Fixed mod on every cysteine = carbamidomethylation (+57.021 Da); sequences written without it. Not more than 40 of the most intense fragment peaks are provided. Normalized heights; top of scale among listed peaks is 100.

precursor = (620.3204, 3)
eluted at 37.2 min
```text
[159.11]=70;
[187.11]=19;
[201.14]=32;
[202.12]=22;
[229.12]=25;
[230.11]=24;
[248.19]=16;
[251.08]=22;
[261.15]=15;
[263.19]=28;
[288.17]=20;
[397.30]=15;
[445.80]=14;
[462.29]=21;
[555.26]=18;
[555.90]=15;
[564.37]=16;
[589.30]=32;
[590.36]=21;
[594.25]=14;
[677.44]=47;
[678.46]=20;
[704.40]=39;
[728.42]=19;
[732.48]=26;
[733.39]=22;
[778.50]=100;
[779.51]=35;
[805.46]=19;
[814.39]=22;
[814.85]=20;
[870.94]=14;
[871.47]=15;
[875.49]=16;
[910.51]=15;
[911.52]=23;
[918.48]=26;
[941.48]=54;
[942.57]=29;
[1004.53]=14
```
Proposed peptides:
- MDKFPLWYTSQTLTK (0.99)
PTMs: none
Formula: C87H131N19O24S
Calculated monoisotopic mass: 1857.9335 Da
Mass error: +3.2 ppm
Share of listed intensity explained: 54%
Bonds covered: 7 of 14
From protein: Helicase c2 (Nmar_0888, A9A273)
Species: Nitrosopumilus maritimus
Observed mass: 1857.939 Da
Assignments:
```text
[159.11]=70 immonium W;
[187.11]=19 ?;
[201.14]=32 ?;
[202.12]=22 ?;
[229.12]=25 b_2-H2O+;
[230.11]=24 ?;
[248.19]=16 y_2+;
[251.08]=22 ?;
[261.15]=15 ?;
[263.19]=28 ?;
[288.17]=20 ?;
[397.30]=15 ?;
[445.80]=14 ?;
[462.29]=21 y_4+;
[555.26]=18 y_9-H2O++;
[555.90]=15 ?;
[564.37]=16 y_9++;
[589.30]=32 ?;
[590.36]=21 y_5+;
[594.25]=14 ?;
[677.44]=47 y_6+;
[678.46]=20 y_6+ isotope;
[704.40]=39 a_6+;
[728.42]=19 ?;
[732.48]=26 b_6+;
[733.39]=22 ?;
[778.50]=100 y_7+;
[779.51]=35 y_7+ isotope;
[805.46]=19 ?;
[814.39]=22 ?;
[814.85]=20 ?;
[870.94]=14 ?;
[871.47]=15 ?;
[875.49]=16 ?;
[910.51]=15 ?;
[911.52]=23 ?;
[918.48]=26 b_7+;
[941.48]=54 y_8+;
[942.57]=29 y_8+ isotope;
[1004.53]=14 ?
```

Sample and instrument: This sample is of Nitrosopumilus maritimus SCM1 origin. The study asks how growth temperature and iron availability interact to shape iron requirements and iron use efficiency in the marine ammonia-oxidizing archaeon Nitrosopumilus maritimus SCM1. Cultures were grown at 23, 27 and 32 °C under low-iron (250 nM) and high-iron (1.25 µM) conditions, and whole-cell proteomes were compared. Proteolysis: trypsin. Data acquired on Orbitrap Fusion. Low-resolution MS/MS; allow 0.5 m/z on fragment masses.